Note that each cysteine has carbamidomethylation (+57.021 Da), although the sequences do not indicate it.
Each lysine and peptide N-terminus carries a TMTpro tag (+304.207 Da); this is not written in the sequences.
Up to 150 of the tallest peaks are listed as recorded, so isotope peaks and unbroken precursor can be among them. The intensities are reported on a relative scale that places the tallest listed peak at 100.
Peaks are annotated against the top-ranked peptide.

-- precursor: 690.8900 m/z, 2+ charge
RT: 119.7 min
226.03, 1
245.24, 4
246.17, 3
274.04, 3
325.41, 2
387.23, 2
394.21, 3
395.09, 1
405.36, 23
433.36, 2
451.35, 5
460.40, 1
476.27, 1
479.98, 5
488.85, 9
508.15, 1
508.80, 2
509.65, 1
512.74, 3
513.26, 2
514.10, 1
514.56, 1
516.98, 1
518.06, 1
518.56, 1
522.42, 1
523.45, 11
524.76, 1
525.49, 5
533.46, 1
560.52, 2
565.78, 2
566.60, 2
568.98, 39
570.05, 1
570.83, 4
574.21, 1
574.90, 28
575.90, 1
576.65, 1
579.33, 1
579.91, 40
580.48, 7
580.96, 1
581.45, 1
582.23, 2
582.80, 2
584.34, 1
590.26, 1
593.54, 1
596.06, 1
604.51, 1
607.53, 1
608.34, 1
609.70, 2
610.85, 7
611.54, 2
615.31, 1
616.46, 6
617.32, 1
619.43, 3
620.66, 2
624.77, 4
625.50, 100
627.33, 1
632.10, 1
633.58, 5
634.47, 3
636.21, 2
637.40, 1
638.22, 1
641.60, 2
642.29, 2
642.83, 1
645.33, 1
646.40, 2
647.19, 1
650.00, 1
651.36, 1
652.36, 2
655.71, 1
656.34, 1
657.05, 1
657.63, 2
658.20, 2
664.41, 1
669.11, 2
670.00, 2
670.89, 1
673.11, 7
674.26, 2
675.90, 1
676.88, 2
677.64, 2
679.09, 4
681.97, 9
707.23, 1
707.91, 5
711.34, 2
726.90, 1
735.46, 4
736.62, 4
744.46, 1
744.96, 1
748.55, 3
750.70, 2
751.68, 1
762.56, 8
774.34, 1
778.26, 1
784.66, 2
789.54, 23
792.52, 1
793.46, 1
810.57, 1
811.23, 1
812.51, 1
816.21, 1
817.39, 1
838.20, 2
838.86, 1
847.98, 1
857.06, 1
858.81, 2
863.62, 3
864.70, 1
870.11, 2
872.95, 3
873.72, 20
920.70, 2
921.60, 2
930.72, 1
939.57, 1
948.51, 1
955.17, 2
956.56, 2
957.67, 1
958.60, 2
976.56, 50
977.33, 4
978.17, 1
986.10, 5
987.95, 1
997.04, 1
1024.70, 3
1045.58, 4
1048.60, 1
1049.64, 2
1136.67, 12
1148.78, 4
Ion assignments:
y2 +LL 245.24
y5 +TIC 619.43
y6 +E 748.55
b1 +Q 433.36
b3 +SL 633.58
b4 +E 762.56
b5 +T 863.62
b6 +I 976.56
b7 +C 1136.67
y3-H2O 387.23
b3-NH3 616.46
b6-H2O 958.60
y3 or a1 405.36
parent-H2O^2 681.97
b3-NH3 iso1 617.32
b5 iso1 864.70
Proposed sequence: QSLETICLL
Certainty: 0.98
Formula: C54[13C]7H106N12[15N]2O19S; Precursor mass error: -0.0 ppm; Share of listed intensity explained: 21%; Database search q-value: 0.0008; Precursor neutral mass: 1379.765 Da; Cleavage: one end was not made by the enzyme

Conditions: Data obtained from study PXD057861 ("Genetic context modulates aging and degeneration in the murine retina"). This one is from Mus musculus. Sample conditions: material: retina; mixed conditions: nine mouse strains at 4, 12 and 18 months, both sexes, plus pooled carrier channel. Digestion protease: trypsin. Fragmentation by CID; spectra measured on Orbitrap Eclipse. Fragment tolerance: 0.5 m/z.